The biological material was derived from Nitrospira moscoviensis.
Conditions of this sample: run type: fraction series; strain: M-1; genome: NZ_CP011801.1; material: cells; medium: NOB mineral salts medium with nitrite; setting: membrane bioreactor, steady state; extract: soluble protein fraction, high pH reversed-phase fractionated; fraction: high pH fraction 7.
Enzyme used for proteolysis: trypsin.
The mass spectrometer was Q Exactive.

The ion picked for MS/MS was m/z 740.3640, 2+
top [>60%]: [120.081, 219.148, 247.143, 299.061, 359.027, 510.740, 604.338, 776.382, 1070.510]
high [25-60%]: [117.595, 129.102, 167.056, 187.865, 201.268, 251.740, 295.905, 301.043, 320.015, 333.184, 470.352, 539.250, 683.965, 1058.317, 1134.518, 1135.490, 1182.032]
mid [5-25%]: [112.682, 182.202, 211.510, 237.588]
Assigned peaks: a2+ (219.148); b2+ (247.143); imm F (120.081); y10++ (510.740); y12-CH4SO+ (1070.510); y8+ (776.382); y6+ (604.338); y12+ (1134.518); y3+ (333.184); y11++ (539.250)
Sequences that fit:
#1 FVVGGPM(+15.99)GDTGLTGR (confidence 99%)
Modifications: oxidation on M7
Calculated mass: 1478.7188 Da
Mass error: -3.6 ppm
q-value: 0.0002
Protein: S-adenosylmethionine synthase (metK, A0A0K2G880)
Organism: Nitrospira moscoviensis
Observed mass: 1478.713 Da
Residues the ladder does not order: F1-V2, P6-M7, G8-D9, T10-L12, T13-R15